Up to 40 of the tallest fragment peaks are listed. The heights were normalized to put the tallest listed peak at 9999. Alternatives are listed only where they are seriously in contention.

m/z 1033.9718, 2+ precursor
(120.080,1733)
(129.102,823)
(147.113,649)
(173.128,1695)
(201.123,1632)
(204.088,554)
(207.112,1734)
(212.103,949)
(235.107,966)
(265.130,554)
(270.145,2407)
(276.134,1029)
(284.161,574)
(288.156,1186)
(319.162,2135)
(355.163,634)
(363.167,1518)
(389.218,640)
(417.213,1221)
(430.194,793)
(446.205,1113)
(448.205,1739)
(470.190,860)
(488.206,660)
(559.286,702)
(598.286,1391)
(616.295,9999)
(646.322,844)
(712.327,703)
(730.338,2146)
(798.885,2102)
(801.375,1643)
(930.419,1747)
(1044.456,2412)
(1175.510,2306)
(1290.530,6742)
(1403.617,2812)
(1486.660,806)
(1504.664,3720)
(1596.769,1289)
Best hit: SLSFQTIDMNEANPAEGDK (99%)
Mods: none; Matched intensity: 88%; Bond coverage: 14 of 18; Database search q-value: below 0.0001; From protein: Pre-mRNA-processing factor 19 (TGME49_320210, A0A125YIX7); Position in protein: 415-433; Organism: Toxoplasma gondii; Stretches of unproven order: S1-L2, F4-Q5, P14-A15, G17-D18
Interpreted peaks:
(120.080,1733) "imm F"
(129.102,823) "y1-H2O"
(147.113,649) "y1"
(173.128,1695) "a2"
(201.123,1632) "b2"
(204.088,554) "unknown"
(207.112,1734) "int SF-CO"
(212.103,949) "int NP"
(235.107,966) "int SF"
(265.130,554) "unknown"
(270.145,2407) "b3-H2O"
(276.134,1029) "int FQ"
(284.161,574) "unknown"
(288.156,1186) "b3"
(319.162,2135) "y3"
(355.163,634) "int PAEG"
(363.167,1518) "int SFQ"
(389.218,640) "unknown"
(417.213,1221) "b4-H2O"
(430.194,793) "y4-H2O"
(446.205,1113) "unknown"
(448.205,1739) "y4"
(470.190,860) "int PAEGD"
(488.206,660) "unknown"
(559.286,702) "unknown"
(598.286,1391) "y6-H2O"
(616.295,9999) "y6"
(646.322,844) "b6-H2O"
(712.327,703) "y7-H2O"
(730.338,2146) "y7"
(798.885,2102) "unknown"
(801.375,1643) "y8"
(930.419,1747) "y9"
(1044.456,2412) "y10"
(1175.510,2306) "y11"
(1290.530,6742) "y12"
(1403.617,2812) "y13"
(1486.660,806) "y14-H2O"
(1504.664,3720) "y14"
(1596.769,1289) "unknown"

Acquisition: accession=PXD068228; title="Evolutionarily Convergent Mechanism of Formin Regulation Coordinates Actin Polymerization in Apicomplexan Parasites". Source organism: Toxoplasma gondii ME49. Recorded for this sample: strain: ME49; extract: in-gel tryptic digest. The proteins had been digested by trypsin. Note that the instrument was Orbitrap Eclipse.